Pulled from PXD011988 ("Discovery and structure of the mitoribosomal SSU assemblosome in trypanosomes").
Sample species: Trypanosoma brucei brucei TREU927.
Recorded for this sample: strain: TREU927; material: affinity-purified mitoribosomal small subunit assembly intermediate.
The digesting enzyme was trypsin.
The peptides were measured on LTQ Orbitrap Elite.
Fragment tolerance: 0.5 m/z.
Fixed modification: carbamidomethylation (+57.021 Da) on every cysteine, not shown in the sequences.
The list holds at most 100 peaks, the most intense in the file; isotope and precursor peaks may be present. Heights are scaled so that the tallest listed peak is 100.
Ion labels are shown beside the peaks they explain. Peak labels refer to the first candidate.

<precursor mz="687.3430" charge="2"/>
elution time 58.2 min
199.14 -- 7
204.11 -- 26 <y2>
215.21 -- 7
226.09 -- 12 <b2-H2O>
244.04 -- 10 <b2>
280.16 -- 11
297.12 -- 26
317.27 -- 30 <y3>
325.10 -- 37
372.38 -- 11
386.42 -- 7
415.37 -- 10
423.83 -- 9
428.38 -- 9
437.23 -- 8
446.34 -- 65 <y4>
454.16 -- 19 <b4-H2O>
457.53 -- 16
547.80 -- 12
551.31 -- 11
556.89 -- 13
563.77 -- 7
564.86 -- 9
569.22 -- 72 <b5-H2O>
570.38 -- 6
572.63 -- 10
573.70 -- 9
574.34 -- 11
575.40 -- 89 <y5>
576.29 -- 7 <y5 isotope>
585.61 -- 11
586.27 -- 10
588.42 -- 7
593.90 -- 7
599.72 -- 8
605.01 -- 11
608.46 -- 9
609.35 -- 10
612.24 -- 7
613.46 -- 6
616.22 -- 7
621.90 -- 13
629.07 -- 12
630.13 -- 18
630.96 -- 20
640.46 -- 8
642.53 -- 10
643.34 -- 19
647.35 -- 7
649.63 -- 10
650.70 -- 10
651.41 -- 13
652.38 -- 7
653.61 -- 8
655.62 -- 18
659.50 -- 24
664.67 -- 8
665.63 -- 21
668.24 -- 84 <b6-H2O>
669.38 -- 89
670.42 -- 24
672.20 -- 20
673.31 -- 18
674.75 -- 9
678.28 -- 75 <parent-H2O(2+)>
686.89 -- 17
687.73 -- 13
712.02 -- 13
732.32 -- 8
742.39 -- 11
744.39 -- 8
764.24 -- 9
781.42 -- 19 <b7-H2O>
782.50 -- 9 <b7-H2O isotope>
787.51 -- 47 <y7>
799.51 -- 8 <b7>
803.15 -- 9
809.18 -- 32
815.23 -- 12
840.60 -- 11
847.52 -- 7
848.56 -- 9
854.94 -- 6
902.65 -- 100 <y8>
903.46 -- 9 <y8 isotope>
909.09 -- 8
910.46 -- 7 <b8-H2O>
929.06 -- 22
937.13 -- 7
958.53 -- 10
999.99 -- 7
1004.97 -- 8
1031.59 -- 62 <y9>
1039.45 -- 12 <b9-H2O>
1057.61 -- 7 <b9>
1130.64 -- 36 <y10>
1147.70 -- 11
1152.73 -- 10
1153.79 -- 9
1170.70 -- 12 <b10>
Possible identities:
- ENVEDVLEEIGK (0.99)
Mass error: -0.5 ppm
Cleavages seen: 8 of 11
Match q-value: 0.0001
Protein: Pentacotripeptide-repeat region of PRORP domain-containing protein (Tb11.02.5120, Q384U4)
Residues: 555-566
Observed mass: 1372.671 Da
Order not fixed by the main ion series: E1-N2, V6-L7, G11-K12